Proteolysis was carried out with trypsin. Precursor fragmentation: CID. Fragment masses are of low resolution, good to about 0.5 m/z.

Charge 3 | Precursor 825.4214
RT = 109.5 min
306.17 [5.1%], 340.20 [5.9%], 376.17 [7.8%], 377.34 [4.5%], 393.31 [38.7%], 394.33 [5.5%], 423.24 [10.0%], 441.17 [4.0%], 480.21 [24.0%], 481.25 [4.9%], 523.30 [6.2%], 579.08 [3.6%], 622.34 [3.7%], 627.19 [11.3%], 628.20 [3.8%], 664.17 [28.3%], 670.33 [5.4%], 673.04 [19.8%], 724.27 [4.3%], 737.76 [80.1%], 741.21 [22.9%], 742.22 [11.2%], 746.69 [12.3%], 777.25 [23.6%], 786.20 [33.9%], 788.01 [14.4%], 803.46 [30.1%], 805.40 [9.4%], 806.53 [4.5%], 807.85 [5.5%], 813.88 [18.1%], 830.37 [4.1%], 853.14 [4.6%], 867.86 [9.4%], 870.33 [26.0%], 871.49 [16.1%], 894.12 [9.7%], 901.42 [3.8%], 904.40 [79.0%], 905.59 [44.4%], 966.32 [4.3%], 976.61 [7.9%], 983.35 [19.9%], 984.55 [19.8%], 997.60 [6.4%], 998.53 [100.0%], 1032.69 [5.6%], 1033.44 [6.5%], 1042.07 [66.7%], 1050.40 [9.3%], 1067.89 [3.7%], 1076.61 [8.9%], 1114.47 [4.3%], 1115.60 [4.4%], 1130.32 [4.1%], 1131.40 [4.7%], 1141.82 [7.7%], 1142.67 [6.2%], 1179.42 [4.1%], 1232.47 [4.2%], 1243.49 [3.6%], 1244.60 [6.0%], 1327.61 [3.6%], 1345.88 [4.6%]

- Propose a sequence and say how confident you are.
  1) (+229.16)-FLEGEVPLETFLENFSSMR (99%)

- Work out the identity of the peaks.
  306.17 → y2
376.17 → y3-NH3
393.31 → y3
394.33 → y3 iso1
480.21 → y4
481.25 → y4 iso1
622.34 → b9^2
627.19 → y5
628.20 → y5 iso1
673.04 → b10^2
724.27 → y6-NH3
737.76 → y12^2
741.21 → y6
742.22 → y6 iso1
746.69 → b11^2
786.20 → y13^2
805.40 → b5
806.53 → b5 iso1
867.86 → b13^2
870.33 → y7
871.49 → y7 iso1
904.40 → b6
905.59 → b6 iso1
966.32 → y8-NH3
983.35 → y8
1114.47 → b8
1130.32 → y9
1243.49 → b9